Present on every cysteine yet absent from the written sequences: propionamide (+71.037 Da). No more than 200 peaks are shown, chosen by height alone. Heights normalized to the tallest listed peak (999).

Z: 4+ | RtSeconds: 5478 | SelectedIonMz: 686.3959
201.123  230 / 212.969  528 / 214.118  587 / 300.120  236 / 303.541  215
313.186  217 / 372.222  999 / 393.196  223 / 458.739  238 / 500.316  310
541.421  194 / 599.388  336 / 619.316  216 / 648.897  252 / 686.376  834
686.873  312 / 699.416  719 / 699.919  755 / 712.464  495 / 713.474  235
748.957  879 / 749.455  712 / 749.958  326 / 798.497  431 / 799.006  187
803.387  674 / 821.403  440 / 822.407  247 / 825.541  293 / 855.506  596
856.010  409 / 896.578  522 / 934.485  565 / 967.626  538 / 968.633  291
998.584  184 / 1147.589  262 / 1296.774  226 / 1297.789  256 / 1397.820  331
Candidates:
#1 FKDDITTIVNVVTSEIAALLVKPQK [99%]
Error: -1.2 ppm; Measured neutral mass: 2741.554 Da; Residues whose order the peaks leave open: F1-I5, S14-I16, P23-K25
Peak annotations: 201.12 (internal VT) | 214.12 (internal VN) | 313.19 (internal VNV) | 372.22 (y3) | 458.74 (b8-H2O^2) | 500.32 (y4) | 599.39 (y5) | 619.32 (b5) | 648.90 (y12^2) | 699.42 (y13^2) | 699.92 (y13^2+i) | 712.46 (y6) | 748.96 (y14^2) | 749.46 (y14^2+i) | 749.96 (y14^2+2i) | 798.50 (y15^2) | 799.01 (y15^2+i) | 803.39 (b7-H2O) | 821.40 (b7) | 822.41 (b7+i) | 825.54 (y7) | 855.51 (y16^2) | 856.01 (y16^2+i) | 896.58 (y8) | 934.49 (b8) | 967.63 (y9) | 968.63 (y9+i) | 1147.59 (b10) | 1296.77 (y12) | 1397.82 (y13)

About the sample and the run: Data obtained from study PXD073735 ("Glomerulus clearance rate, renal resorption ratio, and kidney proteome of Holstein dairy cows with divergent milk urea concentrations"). The origin of the sample is Bos taurus. Experimental condition: strain: German Holstein; material: kidney cortex and medulla; medium: total mixed ration, 15% crude protein. Enzyme: trypsin. Tandem mass spectra were obtained on Q Exactive HF.